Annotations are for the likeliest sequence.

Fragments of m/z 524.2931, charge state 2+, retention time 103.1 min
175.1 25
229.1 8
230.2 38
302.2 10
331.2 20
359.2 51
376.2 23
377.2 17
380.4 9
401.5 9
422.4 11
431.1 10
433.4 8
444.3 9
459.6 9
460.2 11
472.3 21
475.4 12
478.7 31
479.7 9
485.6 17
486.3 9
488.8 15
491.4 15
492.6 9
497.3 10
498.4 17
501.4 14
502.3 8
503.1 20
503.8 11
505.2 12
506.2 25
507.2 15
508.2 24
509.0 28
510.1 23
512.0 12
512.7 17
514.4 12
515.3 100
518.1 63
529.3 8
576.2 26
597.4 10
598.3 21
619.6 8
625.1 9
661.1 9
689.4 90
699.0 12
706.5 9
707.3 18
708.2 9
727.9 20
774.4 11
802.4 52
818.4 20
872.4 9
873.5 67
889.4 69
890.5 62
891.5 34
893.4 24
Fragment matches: 515.3 [precursor-H2O++]; 689.4 [y6]; 873.5 [b6]; 802.4 [b5]; 359.2 [y3 or b1]; 576.2 [y5]; 175.1 [y1]; 472.3 [b2]; 331.2 [a1]; 501.4 [a3]; 444.3 [a2]; 229.1 [y2-NH3]; 529.3 [b3]
Peptide: (+229.16)-ELGC(+57.02)LAR - fairly confident, 90%
Mods: a TMT 6/10/11-plex tag on the N-terminus and carbamidomethylation on C4
Chemical formula: C41[13C]4H79N12[15N]O13S
Monoisotopic mass: 1046.5746 Da
Mass error: -2.8 ppm
Bond coverage: 5 of 6
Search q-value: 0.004
Protein's organism: Rattus norvegicus
Neutral mass: 1046.572 Da

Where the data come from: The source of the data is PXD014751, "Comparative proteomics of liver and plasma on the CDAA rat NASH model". organism=Rattus norvegicus. Sample conditions: strain: Han Wistar (RjHan:WI); time: 12 weeks on diet; diet: CDAA and CSAA animals mixed in one TMT plex. Enzyme: trypsin. Mass spectrometer: Orbitrap Fusion Lumos. Fragmentation method: CID. MS2 resolution: low (0.5 m/z tolerance).